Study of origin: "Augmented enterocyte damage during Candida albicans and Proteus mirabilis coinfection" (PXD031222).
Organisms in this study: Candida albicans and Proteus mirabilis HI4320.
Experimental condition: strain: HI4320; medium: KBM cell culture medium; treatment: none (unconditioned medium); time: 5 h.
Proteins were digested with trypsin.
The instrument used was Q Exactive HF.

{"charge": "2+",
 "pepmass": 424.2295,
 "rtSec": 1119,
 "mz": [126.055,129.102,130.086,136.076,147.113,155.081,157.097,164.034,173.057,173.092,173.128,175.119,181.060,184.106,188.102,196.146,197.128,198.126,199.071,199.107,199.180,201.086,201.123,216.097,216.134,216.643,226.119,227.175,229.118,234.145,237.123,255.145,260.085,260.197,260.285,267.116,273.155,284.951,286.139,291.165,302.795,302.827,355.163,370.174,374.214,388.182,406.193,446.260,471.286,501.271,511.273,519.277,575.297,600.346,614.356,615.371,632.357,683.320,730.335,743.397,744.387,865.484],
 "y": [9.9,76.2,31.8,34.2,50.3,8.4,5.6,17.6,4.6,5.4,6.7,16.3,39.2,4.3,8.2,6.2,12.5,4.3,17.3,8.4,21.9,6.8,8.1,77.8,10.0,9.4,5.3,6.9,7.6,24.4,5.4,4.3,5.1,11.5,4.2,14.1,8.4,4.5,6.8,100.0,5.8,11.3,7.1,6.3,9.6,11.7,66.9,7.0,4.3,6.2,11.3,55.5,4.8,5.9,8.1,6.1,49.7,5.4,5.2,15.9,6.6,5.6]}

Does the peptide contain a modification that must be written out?
The answer is no.

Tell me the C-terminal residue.
Lysine, symbol K.

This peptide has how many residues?
Peptide length = 8 residues.

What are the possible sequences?
SQIIDGSK (very strong, 99%)

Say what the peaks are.
129.102,y1-H2O
130.086,y1-NH3
147.113,y1
173.057,internal-DG
188.102,a2
199.071,b2-NH3
199.180,internal-II-CO
201.123,internal-ID-CO
216.097,b2
216.134,y2-H2O
227.175,internal-II
229.118,internal-ID
234.145,y2
260.085,internal-DGS
273.155,y3-H2O
286.139,internal-IDG
291.165,y3
388.182,y4-H2O
406.193,y4
501.271,y5-H2O
519.277,y5
614.356,y6-H2O
632.357,y6
743.397,y7-NH3